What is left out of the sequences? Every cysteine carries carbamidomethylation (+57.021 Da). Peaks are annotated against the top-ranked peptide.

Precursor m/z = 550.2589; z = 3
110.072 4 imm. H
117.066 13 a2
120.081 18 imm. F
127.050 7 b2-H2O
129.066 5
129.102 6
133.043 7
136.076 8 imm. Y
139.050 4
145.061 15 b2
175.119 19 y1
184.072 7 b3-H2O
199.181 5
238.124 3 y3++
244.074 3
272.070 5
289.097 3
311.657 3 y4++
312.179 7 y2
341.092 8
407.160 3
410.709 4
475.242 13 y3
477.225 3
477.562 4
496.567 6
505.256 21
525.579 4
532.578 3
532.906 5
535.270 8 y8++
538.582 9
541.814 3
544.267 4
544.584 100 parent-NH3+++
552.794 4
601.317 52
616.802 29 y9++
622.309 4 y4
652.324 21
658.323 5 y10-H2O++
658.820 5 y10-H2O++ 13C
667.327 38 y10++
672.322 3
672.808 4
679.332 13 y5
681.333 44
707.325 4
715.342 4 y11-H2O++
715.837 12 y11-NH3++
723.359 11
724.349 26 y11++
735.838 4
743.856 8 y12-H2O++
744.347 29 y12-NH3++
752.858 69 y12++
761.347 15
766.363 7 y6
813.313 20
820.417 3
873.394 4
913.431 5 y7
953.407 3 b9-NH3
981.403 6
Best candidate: GSGNTYRFSGFYHR (confidence 99%)
Modified residues: none
Calculated mass: 1647.7542 Da
Error: +0.4 ppm
Intensity explained: 61%
Backbone bonds with an ion: 12 of 13
Residues the ladder does not order: G1-S2

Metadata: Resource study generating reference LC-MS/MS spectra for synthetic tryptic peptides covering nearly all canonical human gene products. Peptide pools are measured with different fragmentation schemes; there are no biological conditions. Recorded for this sample: run type: standard. Fragmentation by HCD. The peptides are synthetic standards.